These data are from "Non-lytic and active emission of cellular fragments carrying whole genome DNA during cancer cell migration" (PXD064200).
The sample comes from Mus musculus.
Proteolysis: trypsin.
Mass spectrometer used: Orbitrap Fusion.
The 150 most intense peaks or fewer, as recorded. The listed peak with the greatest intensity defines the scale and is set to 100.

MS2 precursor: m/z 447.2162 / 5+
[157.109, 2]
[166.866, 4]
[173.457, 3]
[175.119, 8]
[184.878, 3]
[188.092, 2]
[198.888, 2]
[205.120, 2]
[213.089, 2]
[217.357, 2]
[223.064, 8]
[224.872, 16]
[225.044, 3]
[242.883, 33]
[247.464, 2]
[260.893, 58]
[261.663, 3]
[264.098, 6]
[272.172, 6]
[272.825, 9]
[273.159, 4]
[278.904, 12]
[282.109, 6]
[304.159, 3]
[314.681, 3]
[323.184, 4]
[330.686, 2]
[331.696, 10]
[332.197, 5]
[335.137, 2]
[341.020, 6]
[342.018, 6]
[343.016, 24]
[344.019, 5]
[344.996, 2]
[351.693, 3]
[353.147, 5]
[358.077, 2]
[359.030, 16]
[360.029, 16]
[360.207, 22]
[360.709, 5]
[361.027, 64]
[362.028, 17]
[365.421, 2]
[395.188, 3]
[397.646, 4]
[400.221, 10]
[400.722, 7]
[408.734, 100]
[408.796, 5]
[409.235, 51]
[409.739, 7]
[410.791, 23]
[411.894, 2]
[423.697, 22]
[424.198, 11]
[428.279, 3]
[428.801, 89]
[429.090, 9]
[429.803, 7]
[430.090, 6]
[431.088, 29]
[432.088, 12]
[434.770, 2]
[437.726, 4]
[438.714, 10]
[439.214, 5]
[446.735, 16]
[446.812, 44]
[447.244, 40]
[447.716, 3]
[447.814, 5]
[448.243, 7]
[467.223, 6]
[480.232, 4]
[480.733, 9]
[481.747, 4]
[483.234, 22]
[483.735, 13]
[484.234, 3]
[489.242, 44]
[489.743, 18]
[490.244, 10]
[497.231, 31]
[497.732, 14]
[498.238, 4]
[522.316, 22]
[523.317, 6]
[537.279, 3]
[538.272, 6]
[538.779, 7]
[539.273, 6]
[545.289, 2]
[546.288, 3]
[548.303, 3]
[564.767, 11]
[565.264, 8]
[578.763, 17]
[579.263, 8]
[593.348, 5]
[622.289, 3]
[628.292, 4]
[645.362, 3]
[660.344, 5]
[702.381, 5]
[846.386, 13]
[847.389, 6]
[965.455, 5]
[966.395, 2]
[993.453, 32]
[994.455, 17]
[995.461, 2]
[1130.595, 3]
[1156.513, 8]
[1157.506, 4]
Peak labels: 175.12 is y1, 272.17 is y2, 331.70 is y5^2+, 360.21 is y6^2+, 408.73 is y7^2+, 272.83 is y7^3+, 489.24 is y8^2+, 538.78 is y9^2+, 395.19 is b7^2+, 846.39 is b8, 423.70 is b8^2+, 993.45 is b9, 497.23 is b9^2+, 1156.51 is b10, 578.76 is b10^2+, 628.29 is b11^2+, 157.11 is y1-H2O, 548.30 is y4-NH3, 645.36 is y5-NH3, 323.18 is y5-NH3^2+, 702.38 is y6-NH3, 351.69 is y6-NH3^2+, 400.22 is y7-NH3^2+, 480.73 is y8-NH3^2+, 965.46 is a9, 448.24 is int. GPHR, 273.16 is y7^3+ isotope, 332.20 is y5^2+ isotope, 360.71 is y6^2+ isotope, 400.72 is y7-NH3^2+ isotope, 409.24 is y7^2+ isotope, 409.74 is y7^2+ 2nd isotope, 424.20 is b8^2+ isotope, 489.74 is y8^2+ isotope, 490.24 is y8^2+ 2nd isotope, 497.73 is b9^2+ isotope, 498.24 is b9^2+ 2nd isotope, 579.26 is b10^2+ isotope, 847.39 is b8 isotope, 994.46 is b9 isotope, 995.46 is b9 2nd isotope
Leading candidate: VTHAHNEGFYVC(+58.01)PGPHRPR 0.99
Modifications: carboxymethylation on C12
Calculated mass: 2231.0443 Da
Precursor error: +0.1 ppm
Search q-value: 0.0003
Measured neutral mass: 2231.045 Da
Stretches of unproven order: V1-E7, P15-R17